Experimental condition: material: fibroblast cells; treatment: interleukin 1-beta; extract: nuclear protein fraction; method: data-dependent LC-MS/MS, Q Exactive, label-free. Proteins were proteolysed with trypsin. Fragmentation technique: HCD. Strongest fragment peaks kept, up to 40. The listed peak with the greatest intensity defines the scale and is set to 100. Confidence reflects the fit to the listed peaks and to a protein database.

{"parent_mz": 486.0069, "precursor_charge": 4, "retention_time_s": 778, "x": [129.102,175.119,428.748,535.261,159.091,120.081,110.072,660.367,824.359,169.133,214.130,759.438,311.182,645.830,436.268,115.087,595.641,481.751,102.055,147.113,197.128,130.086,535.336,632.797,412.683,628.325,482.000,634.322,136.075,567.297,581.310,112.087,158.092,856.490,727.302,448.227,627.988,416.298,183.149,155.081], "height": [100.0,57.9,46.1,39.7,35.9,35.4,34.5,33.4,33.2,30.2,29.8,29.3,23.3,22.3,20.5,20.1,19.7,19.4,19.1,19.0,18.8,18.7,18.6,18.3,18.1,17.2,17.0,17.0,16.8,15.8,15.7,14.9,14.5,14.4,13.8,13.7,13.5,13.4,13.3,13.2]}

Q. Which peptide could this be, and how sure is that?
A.
1. RGPPLRSEREEVSSWR (confidence 99%)

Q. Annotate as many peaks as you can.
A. 175.119 = y1; 448.227 = y3; 535.261 = y4; 634.322 = y5; 632.797 = y10(2+); 595.641 = y15(3+); 214.130 = b2; 311.182 = b3; 158.092 = y1-17; 581.310 = b10-17(2+); 645.830 = b11-17(2+); 481.751 = precursor-17(4+); 102.055 = E immonium; 112.087 = R-17 immonium; 159.091 = W immonium; 482.000 = precursor-17(4+) isotope

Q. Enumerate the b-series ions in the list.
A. b2 and b3.

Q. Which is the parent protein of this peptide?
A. Eukaryotic translation initiation factor 3 subunit A (EIF3A, Q14152), residues 1296 to 1311.

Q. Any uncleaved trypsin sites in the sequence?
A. 3, namely after R1, R6 and R9.

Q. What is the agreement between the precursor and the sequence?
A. theoretical_mz=486.0067; error=+0.4 ppm.